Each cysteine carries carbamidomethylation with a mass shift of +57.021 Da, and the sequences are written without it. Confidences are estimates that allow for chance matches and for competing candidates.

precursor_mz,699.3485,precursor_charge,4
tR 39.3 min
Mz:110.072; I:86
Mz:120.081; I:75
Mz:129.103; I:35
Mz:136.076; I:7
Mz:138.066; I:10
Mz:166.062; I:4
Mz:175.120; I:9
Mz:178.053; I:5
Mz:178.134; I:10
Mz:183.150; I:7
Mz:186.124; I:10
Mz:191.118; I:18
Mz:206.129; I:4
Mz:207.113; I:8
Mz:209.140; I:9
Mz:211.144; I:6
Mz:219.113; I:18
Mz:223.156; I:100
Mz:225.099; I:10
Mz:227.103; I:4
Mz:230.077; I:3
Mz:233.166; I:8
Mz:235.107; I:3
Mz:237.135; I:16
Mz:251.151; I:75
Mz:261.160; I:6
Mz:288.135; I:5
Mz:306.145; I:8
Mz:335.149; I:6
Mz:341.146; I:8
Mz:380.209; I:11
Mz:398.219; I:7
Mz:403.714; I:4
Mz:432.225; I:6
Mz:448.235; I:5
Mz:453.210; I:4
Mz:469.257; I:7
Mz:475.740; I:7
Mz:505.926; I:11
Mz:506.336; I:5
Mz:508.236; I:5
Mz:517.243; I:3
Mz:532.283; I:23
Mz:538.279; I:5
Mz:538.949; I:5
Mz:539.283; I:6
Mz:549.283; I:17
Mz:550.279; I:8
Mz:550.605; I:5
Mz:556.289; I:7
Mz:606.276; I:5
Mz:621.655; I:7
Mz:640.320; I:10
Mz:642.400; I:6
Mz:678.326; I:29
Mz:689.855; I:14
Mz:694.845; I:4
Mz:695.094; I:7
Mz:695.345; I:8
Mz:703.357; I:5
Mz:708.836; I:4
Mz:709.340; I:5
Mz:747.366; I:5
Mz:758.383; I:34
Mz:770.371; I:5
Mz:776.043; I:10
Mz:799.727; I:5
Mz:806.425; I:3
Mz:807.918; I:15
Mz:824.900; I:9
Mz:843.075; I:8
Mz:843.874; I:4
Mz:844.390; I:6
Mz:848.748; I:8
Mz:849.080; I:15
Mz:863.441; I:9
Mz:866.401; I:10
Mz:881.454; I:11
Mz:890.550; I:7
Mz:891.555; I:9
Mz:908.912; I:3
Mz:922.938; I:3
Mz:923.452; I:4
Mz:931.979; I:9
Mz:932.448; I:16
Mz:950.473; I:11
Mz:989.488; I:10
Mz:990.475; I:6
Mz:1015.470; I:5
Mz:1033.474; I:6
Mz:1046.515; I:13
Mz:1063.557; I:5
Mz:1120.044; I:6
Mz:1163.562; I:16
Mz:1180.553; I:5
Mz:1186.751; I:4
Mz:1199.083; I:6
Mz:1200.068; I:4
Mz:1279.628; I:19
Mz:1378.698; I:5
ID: HIFASFNDTFVHVTDLSGKETICR (99%)
Mods: only the fixed ones
Formula: C124H188N34O38S
Source protein: Small ribosomal subunit protein uS11 (RPS14, P62263)
Position in protein: 32-55
Organism: Homo sapiens
Order not fixed by the main ion series: H1-I2, T14-D15
Matched peaks: a2+ 223.156; H immonium 110.072; F immonium 120.081; b2+ 251.151; b13++ 758.383; y5+ 678.326; y9++ 532.283; b11+ 1279.628; internal FA-CO 191.118; internal FA 219.113; y4+ 549.283; internal VH 237.135; y20++ 1163.562; y22+++ iso1 849.080; y14++ 807.918; y12++ 689.855; y18++ 1046.515; b3-H2O+ 380.209; y8+ 950.473; y15++ 881.454; b15++ 866.401; y17++ 989.488; internal GK 186.124; y20+++ 776.043; y7+ 863.441; internal VH-CO 209.140; y1+ 175.120; y16++ 931.979; internal FAS 306.145; precursor-NH3++++ iso1 695.345; y22+++ 848.748; internal SF-CO 207.113; internal IF-CO 233.166; b3+ 398.219; b4+ 469.257; y8++ 475.740; precursor-NH3++++ 695.094; b5+ 556.289; y16+++ 621.655; y7++ 432.225; internal IF 261.160; b9+ 1033.474; y21++ 1199.083; y2+ 335.149; y14+++ iso1 539.283; y19++ 1120.044; y12+ 1378.698; b10+ 1180.553; b12++ iso1 709.340; b5-H2O+ 538.279; y9+ 1063.557; y14+++ 538.949; internal FAS-H2O 288.135; y3+ 448.235; b9-H2O++ 508.236; b9-H2O+ 1015.470; b6+ 703.357; y21+++ 799.727; internal HVTD 453.210; precursor-H2O++++ 694.845; y6++ 403.714; b12++ 708.836; internal SF 235.107; internal ND 230.077; y6+ 806.425; b9++ 517.243

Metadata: Sampled organism(s): Homo sapiens. Experimental condition: strain: HUVEC; material: endothelial cell lysate immunoprecipitate; treatment: VEGF; time: 60 min; extract: control IP (mouse IgG); method: nanoLC-MS/MS Q Exactive, label-free DDA. Peptides were fragmented with HCD.